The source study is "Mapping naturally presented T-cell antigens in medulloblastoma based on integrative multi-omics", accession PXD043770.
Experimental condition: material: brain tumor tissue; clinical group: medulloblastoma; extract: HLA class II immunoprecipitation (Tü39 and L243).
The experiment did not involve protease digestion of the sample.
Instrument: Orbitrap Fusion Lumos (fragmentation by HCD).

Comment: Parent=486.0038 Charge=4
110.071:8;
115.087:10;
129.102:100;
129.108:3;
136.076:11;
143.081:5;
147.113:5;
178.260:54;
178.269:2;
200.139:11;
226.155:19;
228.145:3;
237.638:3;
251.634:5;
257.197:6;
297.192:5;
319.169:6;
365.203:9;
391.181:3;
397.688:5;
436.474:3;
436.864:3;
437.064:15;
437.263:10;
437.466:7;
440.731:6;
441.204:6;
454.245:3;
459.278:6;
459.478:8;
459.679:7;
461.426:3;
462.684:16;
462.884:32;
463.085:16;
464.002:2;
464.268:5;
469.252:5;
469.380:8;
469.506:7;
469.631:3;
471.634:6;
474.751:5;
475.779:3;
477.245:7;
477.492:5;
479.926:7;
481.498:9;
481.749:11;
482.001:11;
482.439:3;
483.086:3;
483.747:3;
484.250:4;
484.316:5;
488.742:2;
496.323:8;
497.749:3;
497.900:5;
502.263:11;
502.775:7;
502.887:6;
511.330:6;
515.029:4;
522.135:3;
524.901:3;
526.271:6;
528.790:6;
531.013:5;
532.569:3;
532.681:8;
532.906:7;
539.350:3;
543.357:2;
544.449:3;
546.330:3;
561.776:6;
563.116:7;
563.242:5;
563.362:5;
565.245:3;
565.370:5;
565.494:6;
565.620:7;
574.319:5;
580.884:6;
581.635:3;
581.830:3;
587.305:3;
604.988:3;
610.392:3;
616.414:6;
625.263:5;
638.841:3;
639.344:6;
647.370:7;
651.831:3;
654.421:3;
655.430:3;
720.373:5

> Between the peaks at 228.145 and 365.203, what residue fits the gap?
They sit 137.058 apart, and that matches histidine (H) (residue mass 137.059).

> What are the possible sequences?
  ARHHYESLQTAKKKDE - confident

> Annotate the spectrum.
391.18,y3
647.37,y5
574.32,y10++
638.84,y11++
720.37,y12++
526.27,y13+++
228.15,b2
365.20,b3
502.26,b4
251.63,b4++
397.69,b6++
441.20,b7++
497.75,b8++
561.78,b9++
484.25,b4-H2O
488.74,b8-H2O++
481.50,parent-H2O++++
481.75,parent-NH3++++
110.07,H immonium
136.08,Y immonium
482.00,parent-NH3++++ isotope

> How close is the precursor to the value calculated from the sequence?
Theoretical m/z = 486.0039, thus error = -0.2 ppm.

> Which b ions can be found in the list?
b2, b3, b4, b6, b7, b8 and b9.

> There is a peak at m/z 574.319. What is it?
What appears at m/z 574.319 is y10++, namely the last 10 residues (SLQTAKKKDE), charge 2+.

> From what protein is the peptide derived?
Myc box-dependent-interacting protein 1 (BIN1, O00499), residues 153 to 168.